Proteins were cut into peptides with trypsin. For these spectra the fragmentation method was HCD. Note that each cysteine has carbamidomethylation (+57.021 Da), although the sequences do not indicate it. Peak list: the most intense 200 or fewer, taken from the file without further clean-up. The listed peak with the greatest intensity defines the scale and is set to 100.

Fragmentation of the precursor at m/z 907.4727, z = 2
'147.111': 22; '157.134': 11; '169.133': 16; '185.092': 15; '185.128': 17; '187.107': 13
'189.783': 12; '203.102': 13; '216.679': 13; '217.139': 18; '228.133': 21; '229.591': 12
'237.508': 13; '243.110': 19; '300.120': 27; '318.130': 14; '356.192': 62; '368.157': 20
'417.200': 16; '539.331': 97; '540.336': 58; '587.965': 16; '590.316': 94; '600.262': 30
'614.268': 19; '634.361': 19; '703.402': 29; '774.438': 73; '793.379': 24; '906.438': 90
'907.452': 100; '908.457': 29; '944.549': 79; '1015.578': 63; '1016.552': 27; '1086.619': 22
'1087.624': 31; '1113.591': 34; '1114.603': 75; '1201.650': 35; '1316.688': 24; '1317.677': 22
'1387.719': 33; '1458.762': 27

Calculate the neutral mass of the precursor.
The expression (m/z − 1.00728) × 2 evaluates to 1812.931 Da.

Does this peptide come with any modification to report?
No, nothing to report.

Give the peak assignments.
y1 at 147.111 | internal-LA-CO at 157.134 | internal-LA at 185.128 | b2 at 228.133 | internal-NQ at 243.110 | b3 at 356.192 | y5 at 590.316 | y6 at 703.402 | y7 at 774.438 | y9 at 944.549 | y10 at 1015.578 | y11 at 1086.619 | y12 at 1201.650 | y13 at 1316.688 | y14 at 1387.719 | y15 at 1458.762

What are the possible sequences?
1) INQAADDAAGLAISENLK | 0.99

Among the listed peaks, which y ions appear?
y1, y5, y6, y7, y9, y10, y11, y12, y13, y14 and y15.